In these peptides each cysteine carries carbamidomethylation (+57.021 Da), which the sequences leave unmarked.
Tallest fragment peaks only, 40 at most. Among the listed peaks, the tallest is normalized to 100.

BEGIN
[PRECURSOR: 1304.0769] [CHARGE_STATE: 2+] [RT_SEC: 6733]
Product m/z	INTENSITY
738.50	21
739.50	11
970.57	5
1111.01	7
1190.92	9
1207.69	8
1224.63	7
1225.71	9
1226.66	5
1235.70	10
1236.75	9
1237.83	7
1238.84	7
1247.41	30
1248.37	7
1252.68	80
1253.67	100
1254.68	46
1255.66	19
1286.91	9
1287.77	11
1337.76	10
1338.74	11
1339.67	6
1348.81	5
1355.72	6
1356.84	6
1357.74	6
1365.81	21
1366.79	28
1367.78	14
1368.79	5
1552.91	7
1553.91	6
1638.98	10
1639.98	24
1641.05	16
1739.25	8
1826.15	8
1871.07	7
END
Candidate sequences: no confident match
Neutral mass: 2606.139 Da

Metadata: Origin (species): Homo sapiens. 100 µg protein extract separated on 10% SDS-PAGE; each lane cut into 22 bands, in-gel trypsin digestion; label-free LC-MS/MS on LTQ or LTQ Orbitrap Velos. Sample details: material: carotid atherosclerotic plaque tissue; clinical group: carotid atherosclerosis; method: SDS-PAGE in-gel tryptic digest, label-free LC-MS/MS; fraction: gel band 9. Proteolysis: trypsin. Tandem mass spectra were obtained by CID. The fragment scans are low resolution (about ±0.5 m/z).